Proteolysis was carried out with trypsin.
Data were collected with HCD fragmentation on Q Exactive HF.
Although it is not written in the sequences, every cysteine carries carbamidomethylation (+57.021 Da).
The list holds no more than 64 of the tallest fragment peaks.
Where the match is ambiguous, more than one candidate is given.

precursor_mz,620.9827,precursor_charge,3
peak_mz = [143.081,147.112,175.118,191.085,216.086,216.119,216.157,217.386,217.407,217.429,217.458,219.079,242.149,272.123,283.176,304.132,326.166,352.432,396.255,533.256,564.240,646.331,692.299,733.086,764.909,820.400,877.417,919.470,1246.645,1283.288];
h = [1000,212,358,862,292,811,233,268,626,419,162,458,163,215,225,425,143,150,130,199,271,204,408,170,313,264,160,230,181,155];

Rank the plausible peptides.
1. SMNPGKLDVVKQEMER | 99%

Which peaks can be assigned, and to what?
{"y1": 175.118, "a2": 191.085, "b2": 219.079, "internal PGK": 283.176, "y4": 564.240, "y5": 692.299, "y13^2+": 764.909, "y6": 820.400, "y7": 919.470, "y10": 1246.645}